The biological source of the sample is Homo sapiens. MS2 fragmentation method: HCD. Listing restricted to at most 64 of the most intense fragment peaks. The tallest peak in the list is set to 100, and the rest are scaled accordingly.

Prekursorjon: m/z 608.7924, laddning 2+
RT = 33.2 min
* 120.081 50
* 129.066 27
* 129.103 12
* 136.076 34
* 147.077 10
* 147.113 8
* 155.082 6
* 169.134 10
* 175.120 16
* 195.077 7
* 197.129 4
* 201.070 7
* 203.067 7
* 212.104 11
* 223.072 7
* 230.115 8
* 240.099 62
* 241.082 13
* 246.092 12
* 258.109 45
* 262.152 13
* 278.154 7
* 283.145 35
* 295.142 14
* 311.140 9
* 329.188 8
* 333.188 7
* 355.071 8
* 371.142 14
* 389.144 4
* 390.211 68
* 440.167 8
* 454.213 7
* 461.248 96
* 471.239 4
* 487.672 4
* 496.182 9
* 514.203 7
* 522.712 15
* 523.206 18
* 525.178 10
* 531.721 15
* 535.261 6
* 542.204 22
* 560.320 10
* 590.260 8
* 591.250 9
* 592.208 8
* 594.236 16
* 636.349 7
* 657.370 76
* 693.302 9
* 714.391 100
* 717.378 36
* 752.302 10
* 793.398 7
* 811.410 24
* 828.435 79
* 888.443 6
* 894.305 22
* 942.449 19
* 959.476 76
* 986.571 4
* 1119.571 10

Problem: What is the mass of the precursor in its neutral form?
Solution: Using (m/z − 1.00728) × 2, the mass is 1215.570 Da.

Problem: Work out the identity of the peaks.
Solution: 175.120 [y1], 262.152 [y2], 333.188 [y3], 390.211 [y4], 461.248 [y5], 560.320 [y6], 657.370 [y7], 329.188 [y7(2+)], 714.391 [y8], 828.435 [y9], 959.476 [y10], 258.109 [b2], 811.410 [y9-NH3], 942.449 [y10-NH3], 471.239 [y10-H2O(2+)], 535.261 [y11-H2O(2+)], 240.099 [b2-H2O], 241.082 [b2-NH3], 371.142 [b3-H2O], 542.204 [b5-H2O], 230.115 [a2], 129.066 [int. AG], 155.082 [int. GP], 169.134 [int. PV-CO], 197.129 [int. PV], 246.092 [int. MN]

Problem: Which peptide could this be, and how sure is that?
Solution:
1. EQMNGPVAGASR (0.99)

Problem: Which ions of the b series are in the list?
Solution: b2.

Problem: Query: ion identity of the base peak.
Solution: For m/z 714.391, the assignment is y8: the last 8 residues (GPVAGASR), charge 1+.

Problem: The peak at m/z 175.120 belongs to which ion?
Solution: That peak, m/z 175.120, is y1: the last residue (R), charge 1+.